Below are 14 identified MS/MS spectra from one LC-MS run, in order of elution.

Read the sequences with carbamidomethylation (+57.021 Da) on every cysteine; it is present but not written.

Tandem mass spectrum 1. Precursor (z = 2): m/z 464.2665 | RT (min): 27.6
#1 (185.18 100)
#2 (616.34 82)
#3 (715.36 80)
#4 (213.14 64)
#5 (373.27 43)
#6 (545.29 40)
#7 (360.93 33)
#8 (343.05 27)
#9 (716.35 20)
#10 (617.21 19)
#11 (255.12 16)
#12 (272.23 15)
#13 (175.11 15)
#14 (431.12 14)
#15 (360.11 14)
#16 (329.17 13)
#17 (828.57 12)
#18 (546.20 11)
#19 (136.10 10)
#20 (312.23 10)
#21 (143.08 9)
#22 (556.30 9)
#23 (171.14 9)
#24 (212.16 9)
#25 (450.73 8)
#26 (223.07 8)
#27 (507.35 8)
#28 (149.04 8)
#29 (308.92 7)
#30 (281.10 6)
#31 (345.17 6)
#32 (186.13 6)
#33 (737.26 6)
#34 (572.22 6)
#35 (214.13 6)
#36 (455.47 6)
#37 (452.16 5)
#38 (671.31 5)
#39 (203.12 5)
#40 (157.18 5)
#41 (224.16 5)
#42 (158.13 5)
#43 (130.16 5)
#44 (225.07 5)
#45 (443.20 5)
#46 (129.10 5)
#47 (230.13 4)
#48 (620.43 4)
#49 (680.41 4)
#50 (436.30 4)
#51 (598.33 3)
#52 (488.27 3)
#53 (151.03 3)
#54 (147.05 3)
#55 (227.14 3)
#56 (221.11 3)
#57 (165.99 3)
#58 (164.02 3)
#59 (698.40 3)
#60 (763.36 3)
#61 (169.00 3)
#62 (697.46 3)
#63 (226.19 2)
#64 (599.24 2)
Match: VLVAGDTPR (0.99)
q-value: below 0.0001
Annotated peaks:
mz,ion
157.18,y1-H2O
175.11,y1
185.18,a2
213.14,b2
255.12,y2-NH3
272.23,y2
312.23,b3
373.27,y3
488.27,y4
545.29,y5
546.20,y5 iso1
598.33,y6-H2O
616.34,y6
617.21,y6 iso1
697.46,y7-H2O
698.40,y7-NH3
715.36,y7
716.35,y7 iso1
828.57,y8

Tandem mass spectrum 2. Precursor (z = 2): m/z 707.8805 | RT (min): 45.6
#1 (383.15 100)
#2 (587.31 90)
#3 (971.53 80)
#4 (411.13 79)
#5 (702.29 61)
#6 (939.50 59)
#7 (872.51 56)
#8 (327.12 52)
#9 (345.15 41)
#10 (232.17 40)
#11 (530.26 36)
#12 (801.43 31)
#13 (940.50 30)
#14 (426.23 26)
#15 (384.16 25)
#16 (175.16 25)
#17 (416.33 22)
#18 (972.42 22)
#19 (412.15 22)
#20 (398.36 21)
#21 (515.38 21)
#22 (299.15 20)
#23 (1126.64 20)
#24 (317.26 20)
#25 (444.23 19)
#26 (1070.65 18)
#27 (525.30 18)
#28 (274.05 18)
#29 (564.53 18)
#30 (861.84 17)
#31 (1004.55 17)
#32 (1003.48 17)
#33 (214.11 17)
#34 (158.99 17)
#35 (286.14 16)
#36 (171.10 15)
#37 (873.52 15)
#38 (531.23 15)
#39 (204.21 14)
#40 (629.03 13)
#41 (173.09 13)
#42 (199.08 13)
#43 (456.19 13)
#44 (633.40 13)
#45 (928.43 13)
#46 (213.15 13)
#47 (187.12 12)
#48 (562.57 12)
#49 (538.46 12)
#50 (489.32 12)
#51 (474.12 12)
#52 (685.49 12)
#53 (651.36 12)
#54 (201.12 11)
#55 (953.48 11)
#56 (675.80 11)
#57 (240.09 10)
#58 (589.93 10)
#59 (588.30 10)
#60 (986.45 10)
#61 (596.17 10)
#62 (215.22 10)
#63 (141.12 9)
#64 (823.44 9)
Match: SGSLVVAVDGPAGTGK (0.99)
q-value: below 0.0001
Annotated peaks:
mz,ion
187.12,y2-NH3
204.21,y2
214.11,b3-H2O
232.17,b3
317.26,a4
327.12,b4-H2O
345.15,b4
426.23,b5-H2O
444.23,b5
515.38,a6
525.30,b6-H2O
530.26,y6
531.23,y6 iso1
587.31,y7
588.30,y7 iso1
702.29,y8
801.43,y9
872.51,y10
873.52,y10 iso1
953.48,y11-H2O
971.53,y11
972.42,y11 iso1
1070.65,y12

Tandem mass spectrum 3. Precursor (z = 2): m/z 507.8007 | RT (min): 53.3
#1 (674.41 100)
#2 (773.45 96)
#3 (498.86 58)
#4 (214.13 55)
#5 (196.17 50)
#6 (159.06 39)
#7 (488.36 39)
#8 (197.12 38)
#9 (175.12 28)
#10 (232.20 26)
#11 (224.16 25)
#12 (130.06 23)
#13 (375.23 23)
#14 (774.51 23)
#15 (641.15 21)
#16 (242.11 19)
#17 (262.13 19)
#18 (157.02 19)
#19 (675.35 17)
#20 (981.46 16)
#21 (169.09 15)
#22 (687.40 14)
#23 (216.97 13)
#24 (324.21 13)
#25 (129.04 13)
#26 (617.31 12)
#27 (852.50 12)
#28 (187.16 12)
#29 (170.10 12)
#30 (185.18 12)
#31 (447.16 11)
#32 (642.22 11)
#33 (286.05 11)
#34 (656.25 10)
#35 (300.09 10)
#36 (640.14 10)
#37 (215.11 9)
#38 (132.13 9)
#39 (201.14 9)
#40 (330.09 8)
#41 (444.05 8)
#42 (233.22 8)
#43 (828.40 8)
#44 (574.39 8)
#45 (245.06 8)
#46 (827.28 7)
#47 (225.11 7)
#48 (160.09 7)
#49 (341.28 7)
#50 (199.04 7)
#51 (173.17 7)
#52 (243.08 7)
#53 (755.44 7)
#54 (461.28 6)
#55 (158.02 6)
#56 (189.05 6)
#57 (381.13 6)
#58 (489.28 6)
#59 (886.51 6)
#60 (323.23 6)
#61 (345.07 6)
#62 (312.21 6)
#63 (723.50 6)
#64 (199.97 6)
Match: QLVGEILSR (0.99)
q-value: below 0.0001
Annotated peaks:
mz,ion
157.02,y1-H2O
175.12,y1
214.13,a2
224.16,b2-H2O
242.11,b2
262.13,y2
323.23,b3-H2O
324.21,b3-NH3
341.28,b3
375.23,y3
381.13,b4-NH3
444.05,y8^2
488.36,y4
489.28,y4 iso1
498.86,p-H2O^2
617.31,y5
674.41,y6
675.35,y6 iso1
755.44,y7-H2O
773.45,y7
774.51,y7 iso1
886.51,y8

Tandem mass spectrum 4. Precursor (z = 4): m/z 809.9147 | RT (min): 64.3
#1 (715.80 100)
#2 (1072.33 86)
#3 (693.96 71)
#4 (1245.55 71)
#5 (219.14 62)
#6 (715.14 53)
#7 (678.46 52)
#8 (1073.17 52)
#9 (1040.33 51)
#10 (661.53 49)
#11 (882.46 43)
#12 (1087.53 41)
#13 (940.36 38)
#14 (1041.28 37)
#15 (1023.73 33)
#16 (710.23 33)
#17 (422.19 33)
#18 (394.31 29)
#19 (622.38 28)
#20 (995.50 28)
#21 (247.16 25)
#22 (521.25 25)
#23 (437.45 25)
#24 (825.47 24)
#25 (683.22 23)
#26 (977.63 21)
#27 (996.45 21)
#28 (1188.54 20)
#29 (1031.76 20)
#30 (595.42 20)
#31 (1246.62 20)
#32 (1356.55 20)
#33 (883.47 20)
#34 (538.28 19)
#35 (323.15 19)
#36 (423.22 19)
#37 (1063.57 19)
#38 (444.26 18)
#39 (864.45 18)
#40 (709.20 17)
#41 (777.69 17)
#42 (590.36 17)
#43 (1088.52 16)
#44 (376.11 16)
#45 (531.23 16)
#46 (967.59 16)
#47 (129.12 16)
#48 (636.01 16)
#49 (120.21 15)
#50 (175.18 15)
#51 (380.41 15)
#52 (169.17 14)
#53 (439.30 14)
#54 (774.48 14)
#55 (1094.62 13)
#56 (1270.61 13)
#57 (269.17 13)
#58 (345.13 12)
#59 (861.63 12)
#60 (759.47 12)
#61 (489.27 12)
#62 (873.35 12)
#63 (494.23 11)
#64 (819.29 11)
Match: QGPGVVTAGDIVPPAGVTVHNPDM(ox)HIATLNDK (0.90)
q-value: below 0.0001
Annotated peaks:
mz,ion
129.12,y1-H2O
169.17,b2-NH3
323.15,b4-NH3
376.11,y3
422.19,b5-NH3
439.30,b5
489.27,y4
521.25,b6-NH3
538.28,b6
590.36,y5
622.38,b7-NH3
636.01,y11^2
661.53,y6
709.20,b16^2 or y20-H2O^3
710.23,b8
715.14,y20^3
774.48,y7
861.63,y15^2
864.45,b10-H2O
882.46,b10
883.47,b10 iso1
967.59,a11
977.63,b11-H2O
995.50,b11
996.45,b11 iso1
1023.73,y19^2
1072.33,y20^2
1094.62,b12
1270.61,y11

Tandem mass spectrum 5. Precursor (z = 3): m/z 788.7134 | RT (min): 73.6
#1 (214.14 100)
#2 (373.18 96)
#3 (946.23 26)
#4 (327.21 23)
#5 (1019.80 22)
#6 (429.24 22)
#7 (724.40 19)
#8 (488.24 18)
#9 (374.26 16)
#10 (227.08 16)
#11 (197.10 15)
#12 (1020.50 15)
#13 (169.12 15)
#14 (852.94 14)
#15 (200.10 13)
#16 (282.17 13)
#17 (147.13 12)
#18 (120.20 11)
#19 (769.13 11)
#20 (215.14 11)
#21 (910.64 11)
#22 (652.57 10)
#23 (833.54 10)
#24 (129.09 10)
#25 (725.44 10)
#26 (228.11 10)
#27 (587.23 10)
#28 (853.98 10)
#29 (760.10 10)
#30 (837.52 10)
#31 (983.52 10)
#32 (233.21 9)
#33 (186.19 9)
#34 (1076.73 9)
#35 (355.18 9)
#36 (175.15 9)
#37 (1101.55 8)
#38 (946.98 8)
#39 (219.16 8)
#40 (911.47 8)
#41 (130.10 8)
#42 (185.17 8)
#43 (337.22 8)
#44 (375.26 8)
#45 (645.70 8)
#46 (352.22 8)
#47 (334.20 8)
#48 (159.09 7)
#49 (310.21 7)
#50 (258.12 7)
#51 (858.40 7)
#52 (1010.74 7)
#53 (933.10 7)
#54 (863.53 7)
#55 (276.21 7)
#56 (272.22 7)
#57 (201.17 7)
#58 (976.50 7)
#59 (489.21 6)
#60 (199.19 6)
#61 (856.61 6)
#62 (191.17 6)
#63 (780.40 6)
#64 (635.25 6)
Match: VNLFADATEDHQWIHVDPEK (0.99)
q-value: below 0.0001
Annotated peaks:
mz,ion
120.20,Imm-F
129.09,y1-H2O
147.13,y1
159.09,Imm-W
186.19,a2
197.10,b2-NH3
214.14,b2
258.12,y2-H2O
276.21,y2
310.21,b3-NH3
327.21,b3
355.18,y3-H2O
373.18,y3
374.26,y3 iso1
488.24,y4
489.21,y4 iso1
587.23,y5
724.40,y6
725.44,y6 iso1
837.52,y7
852.94,y14^2
910.64,y15^2
946.23,y16^2
1019.80,y17^2

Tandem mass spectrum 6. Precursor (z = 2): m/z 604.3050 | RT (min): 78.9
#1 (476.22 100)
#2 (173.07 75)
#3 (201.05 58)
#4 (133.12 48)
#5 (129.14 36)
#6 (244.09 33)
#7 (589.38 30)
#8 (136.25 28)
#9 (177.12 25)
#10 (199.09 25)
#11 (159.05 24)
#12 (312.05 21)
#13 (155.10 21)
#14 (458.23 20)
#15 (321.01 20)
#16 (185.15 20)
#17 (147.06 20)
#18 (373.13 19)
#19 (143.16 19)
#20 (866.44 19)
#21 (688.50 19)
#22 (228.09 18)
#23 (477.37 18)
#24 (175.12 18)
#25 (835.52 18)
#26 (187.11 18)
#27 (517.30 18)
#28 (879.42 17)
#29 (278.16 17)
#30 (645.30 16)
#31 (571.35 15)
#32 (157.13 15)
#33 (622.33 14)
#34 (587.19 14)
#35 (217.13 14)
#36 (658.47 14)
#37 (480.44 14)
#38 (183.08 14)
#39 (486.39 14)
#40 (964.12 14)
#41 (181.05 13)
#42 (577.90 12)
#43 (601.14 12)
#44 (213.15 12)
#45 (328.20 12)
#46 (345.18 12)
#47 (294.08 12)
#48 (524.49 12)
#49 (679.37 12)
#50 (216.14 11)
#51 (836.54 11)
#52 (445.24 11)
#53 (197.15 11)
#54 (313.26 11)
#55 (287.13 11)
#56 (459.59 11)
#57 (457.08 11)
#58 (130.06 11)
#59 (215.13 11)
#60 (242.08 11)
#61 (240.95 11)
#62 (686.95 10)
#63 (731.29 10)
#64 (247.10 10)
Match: DGAEFVIPTMK (0.99)
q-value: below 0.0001
Annotated peaks:
mz,ion
129.14,y1-H2O
147.06,y1
155.10,b2-H2O
173.07,b2
216.14,a3
244.09,b3
278.16,y2
345.18,a4
373.13,b4
458.23,y4-H2O
476.22,y4
477.37,y4 iso1
571.35,y5-H2O
589.38,y5
688.50,y6
835.52,y7
836.54,y7 iso1

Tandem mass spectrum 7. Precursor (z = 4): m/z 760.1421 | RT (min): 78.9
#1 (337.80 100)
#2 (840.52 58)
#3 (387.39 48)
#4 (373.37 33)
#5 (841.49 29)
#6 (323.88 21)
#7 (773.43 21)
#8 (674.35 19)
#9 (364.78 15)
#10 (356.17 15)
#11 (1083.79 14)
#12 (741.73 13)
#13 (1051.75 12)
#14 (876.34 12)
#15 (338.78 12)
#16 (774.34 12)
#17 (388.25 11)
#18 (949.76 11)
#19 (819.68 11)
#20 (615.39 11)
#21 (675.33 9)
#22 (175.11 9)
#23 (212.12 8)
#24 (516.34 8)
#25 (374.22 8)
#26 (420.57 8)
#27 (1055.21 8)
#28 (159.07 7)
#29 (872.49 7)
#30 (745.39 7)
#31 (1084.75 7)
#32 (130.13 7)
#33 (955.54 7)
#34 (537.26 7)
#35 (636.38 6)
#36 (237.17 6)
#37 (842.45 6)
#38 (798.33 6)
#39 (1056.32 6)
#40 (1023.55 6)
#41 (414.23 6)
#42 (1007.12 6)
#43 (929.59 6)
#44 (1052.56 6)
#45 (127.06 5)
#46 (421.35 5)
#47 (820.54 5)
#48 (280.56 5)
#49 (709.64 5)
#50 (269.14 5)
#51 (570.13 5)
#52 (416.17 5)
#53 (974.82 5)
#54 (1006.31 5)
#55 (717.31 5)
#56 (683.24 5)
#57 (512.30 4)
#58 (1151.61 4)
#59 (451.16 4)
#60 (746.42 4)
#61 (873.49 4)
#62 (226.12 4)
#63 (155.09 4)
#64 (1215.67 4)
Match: HVHWNVVGPNFIGVHEM(ox)IDPQVELVR (0.99)
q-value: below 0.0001
Annotated peaks:
mz,ion
159.07,Imm-W
175.11,y1
237.17,b2
337.80,b5^2
356.17,b3-H2O
387.39,y3
388.25,y3 iso1
516.34,y4
615.39,y5
674.35,b5
675.33,b5 iso1
741.73,y12^2
745.39,a6
773.43,b6
774.34,b6 iso1
819.68,y14^2
840.52,y7
841.49,y7 iso1
872.49,b7
873.49,b7 iso1
876.34,y15^2
929.59,b8
949.76,y16^2
955.54,y8
1055.21,y18^2
1083.79,y19^2
1215.67,y10

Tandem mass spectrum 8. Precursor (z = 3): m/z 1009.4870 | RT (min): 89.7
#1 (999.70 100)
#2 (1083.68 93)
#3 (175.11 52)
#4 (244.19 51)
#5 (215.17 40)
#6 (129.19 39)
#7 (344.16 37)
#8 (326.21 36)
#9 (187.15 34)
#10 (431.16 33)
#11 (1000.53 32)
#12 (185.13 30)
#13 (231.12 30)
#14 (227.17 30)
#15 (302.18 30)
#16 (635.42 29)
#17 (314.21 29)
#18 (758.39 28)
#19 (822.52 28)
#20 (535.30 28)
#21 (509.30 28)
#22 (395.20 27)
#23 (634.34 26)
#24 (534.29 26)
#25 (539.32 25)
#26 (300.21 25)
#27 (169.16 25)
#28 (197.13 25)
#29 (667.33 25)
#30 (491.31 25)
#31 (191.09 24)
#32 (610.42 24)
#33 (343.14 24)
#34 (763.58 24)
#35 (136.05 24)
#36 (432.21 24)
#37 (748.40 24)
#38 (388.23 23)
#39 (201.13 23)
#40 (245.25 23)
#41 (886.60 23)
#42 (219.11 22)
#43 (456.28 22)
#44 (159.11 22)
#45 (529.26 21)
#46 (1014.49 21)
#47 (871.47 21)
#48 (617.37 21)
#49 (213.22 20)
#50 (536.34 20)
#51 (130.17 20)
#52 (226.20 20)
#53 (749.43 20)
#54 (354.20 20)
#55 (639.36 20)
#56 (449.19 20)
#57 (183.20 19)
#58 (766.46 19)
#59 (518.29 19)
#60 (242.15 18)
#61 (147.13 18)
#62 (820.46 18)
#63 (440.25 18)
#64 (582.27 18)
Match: AFTEIEGLPAPEVFHMNEGHAGFLGAER (0.90)
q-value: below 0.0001
Annotated peaks:
mz,ion
175.11,y1
191.09,a2
201.13,b2-H2O
219.11,b2
302.18,b3-H2O
431.16,b4-H2O or b8^2
449.19,b4
534.29,a5
748.40,b7
763.58,y14^2
820.46,y8
886.60,y16^2
999.70,y18^2
1014.49,y10
1083.68,y20^2

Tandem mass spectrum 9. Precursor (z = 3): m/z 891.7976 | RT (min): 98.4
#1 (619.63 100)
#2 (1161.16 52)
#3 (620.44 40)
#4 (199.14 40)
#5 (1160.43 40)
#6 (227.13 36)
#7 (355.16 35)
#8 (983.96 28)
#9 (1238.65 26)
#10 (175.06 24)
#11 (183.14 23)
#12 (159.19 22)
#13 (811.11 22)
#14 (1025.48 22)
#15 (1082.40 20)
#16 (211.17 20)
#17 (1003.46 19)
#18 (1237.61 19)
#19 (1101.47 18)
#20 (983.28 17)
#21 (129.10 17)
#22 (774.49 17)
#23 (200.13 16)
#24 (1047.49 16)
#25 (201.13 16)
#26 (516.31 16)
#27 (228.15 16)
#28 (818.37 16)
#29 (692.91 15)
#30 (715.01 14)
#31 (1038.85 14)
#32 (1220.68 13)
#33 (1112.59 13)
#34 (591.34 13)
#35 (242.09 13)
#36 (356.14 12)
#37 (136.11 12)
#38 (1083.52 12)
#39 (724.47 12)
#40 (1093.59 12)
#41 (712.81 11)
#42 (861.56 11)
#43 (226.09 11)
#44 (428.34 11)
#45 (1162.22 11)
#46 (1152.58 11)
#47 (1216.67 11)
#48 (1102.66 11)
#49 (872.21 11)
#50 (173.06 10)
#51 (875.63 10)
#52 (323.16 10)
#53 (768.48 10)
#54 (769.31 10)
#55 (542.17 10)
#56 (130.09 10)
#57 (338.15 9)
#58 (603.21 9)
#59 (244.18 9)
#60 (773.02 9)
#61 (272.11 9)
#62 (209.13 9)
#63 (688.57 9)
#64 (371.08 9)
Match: LLQPEQWGGLQADPTVFYEAVRR (0.90)
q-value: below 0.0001
Annotated peaks:
mz,ion
136.11,Imm-Y
159.19,Imm-W
175.06,y1
199.14,a2
209.13,b2-H2O
227.13,b2
338.15,b3-NH3
355.16,b3
356.14,b3 iso1
619.63,y10^2
712.81,y12^2
861.56,y15^2
983.28,y17^2
1047.49,y18^2
1160.43,y20^2
1220.68,y10-NH3
1237.61,y10

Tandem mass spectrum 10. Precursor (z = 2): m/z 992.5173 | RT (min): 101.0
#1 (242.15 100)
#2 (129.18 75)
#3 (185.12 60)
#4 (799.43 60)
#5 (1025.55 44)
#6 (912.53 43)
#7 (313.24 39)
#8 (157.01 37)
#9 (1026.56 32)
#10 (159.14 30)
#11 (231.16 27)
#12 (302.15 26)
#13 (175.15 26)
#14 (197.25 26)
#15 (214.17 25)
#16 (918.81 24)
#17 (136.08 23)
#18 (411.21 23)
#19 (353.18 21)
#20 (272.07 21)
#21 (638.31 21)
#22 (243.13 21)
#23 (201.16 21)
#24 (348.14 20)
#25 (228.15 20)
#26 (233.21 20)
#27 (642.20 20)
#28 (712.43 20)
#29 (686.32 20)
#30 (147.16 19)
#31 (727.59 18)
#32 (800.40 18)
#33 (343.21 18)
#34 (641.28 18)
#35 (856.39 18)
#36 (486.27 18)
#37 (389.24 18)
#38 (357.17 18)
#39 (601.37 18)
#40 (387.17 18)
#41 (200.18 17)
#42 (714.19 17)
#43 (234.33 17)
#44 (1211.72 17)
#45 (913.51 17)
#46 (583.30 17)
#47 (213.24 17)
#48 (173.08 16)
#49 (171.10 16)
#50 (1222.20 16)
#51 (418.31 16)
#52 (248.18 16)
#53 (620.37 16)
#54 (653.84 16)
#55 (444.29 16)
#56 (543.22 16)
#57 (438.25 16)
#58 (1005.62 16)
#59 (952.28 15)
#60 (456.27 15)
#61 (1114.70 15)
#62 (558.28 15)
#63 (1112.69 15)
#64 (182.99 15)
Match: LAGVDGPYSVLLSAETYTK (0.99)
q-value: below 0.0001
Annotated peaks:
mz,ion
129.18,y1-H2O
136.08,Imm-Y
147.16,y1
157.01,a2
185.12,b2
214.17,a3
231.16,y2-NH3
242.15,b3
248.18,y2
313.24,a4
411.21,y3
438.25,b5-H2O
456.27,b5
641.28,y5
712.43,y6
799.43,y7
800.40,y7 iso1
912.53,y8
913.51,y8 iso1
1025.55,y9
1026.56,y9 iso1
1211.72,y11

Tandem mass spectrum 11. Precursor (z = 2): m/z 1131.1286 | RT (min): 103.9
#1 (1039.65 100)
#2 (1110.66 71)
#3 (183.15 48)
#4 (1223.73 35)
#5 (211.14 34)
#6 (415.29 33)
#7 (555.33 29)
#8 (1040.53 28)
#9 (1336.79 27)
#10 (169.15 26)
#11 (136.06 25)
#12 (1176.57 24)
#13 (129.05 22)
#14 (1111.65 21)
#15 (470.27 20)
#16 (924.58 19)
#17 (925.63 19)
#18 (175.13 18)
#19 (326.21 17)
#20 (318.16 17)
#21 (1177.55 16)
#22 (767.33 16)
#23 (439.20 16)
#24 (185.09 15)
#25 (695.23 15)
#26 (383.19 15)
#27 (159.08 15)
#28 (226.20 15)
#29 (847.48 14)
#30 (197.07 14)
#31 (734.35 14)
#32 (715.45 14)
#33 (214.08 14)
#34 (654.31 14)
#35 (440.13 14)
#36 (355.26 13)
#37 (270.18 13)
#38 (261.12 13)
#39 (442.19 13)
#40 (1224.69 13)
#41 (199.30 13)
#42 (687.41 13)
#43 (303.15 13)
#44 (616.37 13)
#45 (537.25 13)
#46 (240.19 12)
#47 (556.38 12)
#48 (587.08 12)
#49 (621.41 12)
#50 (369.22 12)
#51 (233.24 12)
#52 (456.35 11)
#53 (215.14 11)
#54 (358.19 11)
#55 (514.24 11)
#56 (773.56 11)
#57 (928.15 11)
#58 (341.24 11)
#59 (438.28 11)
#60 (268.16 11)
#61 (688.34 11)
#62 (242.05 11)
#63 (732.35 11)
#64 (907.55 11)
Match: SAPVEGGDVLLLAPGVVAVGVGER (0.90)
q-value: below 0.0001
Annotated peaks:
mz,ion
159.08,b2
175.13,y1
355.26,b4
456.35,a5
616.37,y6
687.41,y7
695.23,b8-H2O
907.55,b10-H2O
924.58,y10-H2O
1039.65,y11
1040.53,y11 iso1
1110.66,y12
1111.65,y12 iso1
1223.73,y13
1224.69,y13 iso1
1336.79,y14

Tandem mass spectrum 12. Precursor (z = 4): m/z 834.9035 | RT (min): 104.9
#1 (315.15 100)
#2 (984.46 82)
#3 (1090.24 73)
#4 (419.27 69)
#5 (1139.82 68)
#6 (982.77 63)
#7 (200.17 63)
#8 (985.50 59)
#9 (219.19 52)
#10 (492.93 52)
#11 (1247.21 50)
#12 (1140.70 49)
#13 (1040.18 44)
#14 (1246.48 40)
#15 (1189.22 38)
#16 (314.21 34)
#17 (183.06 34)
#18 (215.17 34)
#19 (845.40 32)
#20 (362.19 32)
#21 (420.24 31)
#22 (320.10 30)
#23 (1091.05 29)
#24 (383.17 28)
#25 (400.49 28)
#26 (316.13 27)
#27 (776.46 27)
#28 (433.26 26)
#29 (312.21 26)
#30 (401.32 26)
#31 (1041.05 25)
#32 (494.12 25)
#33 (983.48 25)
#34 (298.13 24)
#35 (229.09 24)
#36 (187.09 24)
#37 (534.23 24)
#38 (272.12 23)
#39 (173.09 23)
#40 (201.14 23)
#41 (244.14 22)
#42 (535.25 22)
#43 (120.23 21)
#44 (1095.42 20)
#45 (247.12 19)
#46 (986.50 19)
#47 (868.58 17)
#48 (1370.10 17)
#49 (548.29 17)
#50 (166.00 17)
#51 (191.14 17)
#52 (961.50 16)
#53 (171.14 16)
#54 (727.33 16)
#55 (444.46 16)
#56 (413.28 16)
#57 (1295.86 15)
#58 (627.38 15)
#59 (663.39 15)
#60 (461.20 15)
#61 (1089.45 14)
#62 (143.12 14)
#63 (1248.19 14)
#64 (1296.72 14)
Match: AQDLTAFVDVVVDGFAHPDAQGVPSHEDFPR (0.99)
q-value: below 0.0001
Annotated peaks:
mz,ion
120.23,Imm-F
183.06,b2-NH3
200.17,b2
272.12,y2
298.13,b3-NH3
315.15,b3
419.27,y3
444.46,y7^2
492.93,y8^2
534.23,y4
663.39,y5
776.46,y14^2
961.50,b9
982.77,y18^2
984.46,y8
985.50,y8 iso1
1040.18,y19^2
1089.45,y20^2 or y30^3
1246.48,y23^2
1295.86,y24^2

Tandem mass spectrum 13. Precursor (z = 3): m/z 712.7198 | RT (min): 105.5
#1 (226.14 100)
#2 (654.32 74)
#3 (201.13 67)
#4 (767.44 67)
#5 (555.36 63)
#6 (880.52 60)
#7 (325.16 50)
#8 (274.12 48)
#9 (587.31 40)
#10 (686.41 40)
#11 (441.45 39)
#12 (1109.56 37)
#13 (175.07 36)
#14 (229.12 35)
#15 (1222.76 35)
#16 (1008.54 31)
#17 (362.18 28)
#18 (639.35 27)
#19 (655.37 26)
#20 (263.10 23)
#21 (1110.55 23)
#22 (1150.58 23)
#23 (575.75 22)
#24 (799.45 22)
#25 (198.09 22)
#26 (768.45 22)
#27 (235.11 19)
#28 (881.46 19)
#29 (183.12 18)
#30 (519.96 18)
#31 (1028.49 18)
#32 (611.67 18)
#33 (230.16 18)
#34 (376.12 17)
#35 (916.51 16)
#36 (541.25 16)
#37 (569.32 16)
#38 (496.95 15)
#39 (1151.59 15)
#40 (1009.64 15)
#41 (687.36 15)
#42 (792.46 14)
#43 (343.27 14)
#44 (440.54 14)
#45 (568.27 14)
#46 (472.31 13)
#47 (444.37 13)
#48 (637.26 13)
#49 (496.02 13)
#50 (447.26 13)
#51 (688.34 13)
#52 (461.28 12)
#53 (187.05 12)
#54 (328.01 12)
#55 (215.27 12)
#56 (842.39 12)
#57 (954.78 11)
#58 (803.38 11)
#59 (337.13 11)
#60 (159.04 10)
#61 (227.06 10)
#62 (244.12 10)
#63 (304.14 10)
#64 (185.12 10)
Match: VEPQVFDVLTQLIVNHER (0.99)
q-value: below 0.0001
Annotated peaks:
mz,ion
175.07,y1
201.13,a2
229.12,b2
304.14,y2
555.36,y4 or y9^2
654.32,y5
655.37,y5 iso1
767.44,y6
768.45,y6 iso1
792.46,y13^2
880.52,y7
881.46,y7 iso1
954.78,y16^2
1008.54,y8
1009.64,y8 iso1
1109.56,y9
1110.55,y9 iso1
1222.76,y10

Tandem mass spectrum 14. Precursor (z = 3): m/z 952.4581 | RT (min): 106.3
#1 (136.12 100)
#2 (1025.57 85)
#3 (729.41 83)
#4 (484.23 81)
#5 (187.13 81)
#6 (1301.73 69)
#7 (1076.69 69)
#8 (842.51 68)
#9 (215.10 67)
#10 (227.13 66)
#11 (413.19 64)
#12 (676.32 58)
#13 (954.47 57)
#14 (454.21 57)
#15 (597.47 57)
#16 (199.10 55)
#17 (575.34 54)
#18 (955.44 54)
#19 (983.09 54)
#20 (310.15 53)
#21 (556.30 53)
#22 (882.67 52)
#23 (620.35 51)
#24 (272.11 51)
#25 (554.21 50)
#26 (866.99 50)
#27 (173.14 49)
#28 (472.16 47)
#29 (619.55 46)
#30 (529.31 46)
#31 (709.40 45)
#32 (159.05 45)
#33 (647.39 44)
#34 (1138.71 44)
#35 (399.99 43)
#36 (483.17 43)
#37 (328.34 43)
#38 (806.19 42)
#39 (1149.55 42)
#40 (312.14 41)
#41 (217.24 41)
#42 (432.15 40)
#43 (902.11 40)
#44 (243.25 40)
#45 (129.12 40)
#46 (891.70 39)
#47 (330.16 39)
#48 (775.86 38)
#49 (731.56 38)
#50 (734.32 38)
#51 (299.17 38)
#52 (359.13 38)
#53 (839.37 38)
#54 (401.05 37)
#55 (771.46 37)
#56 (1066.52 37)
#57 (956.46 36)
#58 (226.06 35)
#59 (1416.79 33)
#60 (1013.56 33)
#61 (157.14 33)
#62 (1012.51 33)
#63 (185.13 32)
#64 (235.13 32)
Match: GKEFIEYDNPFDVGMTGLLGFASGYK (0.90)
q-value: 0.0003
Annotated peaks:
mz,ion
129.12,y1-H2O
136.12,Imm-Y
310.15,y2
454.21,y4
575.34,b5
597.47,b10^2
729.41,y7
842.51,y8
1012.51,y10
1076.69,y20^2
1301.73,y13

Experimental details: The sample derives from Mycolicibacterium smegmatis. Conditions of this sample: material: whole cells; medium: Middlebrook 7H9; time: mid-exponential phase (OD600 0.8); genotype: nagA deletion mutant. Proteins were cut into peptides with trypsin. The instrument used was Orbitrap Fusion. Fragment m/z values are accurate only to about 0.5.